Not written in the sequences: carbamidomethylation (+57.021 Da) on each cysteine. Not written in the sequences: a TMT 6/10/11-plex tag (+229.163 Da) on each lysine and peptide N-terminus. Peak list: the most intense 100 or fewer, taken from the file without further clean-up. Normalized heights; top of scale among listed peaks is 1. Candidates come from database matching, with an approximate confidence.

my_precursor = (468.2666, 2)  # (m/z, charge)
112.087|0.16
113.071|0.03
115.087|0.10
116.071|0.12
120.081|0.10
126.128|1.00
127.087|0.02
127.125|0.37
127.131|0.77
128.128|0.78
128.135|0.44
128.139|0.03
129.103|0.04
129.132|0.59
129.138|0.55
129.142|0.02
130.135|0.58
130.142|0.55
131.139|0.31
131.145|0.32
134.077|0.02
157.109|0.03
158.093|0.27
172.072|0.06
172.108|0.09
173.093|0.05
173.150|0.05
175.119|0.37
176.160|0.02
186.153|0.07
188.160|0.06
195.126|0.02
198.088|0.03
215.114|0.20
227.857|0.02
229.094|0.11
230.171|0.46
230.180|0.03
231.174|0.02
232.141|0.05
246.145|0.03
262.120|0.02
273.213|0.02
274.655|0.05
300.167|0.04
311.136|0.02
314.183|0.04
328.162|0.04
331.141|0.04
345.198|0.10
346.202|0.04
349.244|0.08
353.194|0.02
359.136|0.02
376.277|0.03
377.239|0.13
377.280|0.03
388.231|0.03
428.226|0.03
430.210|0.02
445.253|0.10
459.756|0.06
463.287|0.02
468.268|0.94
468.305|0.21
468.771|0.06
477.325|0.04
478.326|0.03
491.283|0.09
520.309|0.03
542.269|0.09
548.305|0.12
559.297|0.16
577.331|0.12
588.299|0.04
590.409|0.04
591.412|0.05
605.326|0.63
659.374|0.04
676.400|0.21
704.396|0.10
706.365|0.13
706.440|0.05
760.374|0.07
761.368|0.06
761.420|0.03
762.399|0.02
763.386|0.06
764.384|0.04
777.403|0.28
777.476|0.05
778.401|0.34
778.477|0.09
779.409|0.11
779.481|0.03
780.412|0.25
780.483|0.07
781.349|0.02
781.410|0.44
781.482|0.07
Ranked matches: {"FNGGVGR": "99%"}
Modified residues: only the fixed ones | Monoisotopic mass: 934.5188 Da | Intensity explained: 74% | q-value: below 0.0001 | Source protein: Large ribosomal subunit protein uL22 (RpL17, Q9W3W8) | Taxon: Drosophila melanogaster | Measured neutral mass: 934.519 Da | Order not shown by the fragments: none
Fragment matches:
126.128: tag reporter
468.268: parent 2+
128.128: tag reporter
127.131: tag reporter
605.326: b4
129.132: tag reporter
130.135: tag reporter
130.142: tag reporter
129.138: tag reporter
230.171: whole tag
128.135: tag reporter
127.125: tag reporter
175.119: y1
131.145: tag reporter
131.139: tag reporter
158.093: y1-NH3
676.400: a5
215.114: y2-NH3
559.297: y6
112.087: immonium R-NH3
377.239: b1
548.305: b3
577.331: a4
229.094: internal-NGG
120.081: immonium F
704.396: b5
445.253: y5
491.283: b2
542.269: y6-NH3
349.244: a1
468.771: parent 2+ M+1
459.756: parent-NH3 2+
232.141: y2
328.162: internal-NGGV
314.183: y3-NH3
588.299: b4-NH3
761.420: b6
428.226: y5-NH3
388.231: y4
128.139: tag reporter
520.309: a3
157.109: y1-H2O
463.287: a2
129.142: tag reporter
231.174: whole tag M+1

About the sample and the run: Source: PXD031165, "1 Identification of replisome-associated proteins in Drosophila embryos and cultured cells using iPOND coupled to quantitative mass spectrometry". The sample was sourced from Drosophila melanogaster. Sample conditions: extract: iPOND streptavidin pull-down of EdU-labelled nascent chromatin; multiplexed conditions: EdU pulse and thymidine chase replicates. Protease for the digest: trypsin. Fragmented by HCD.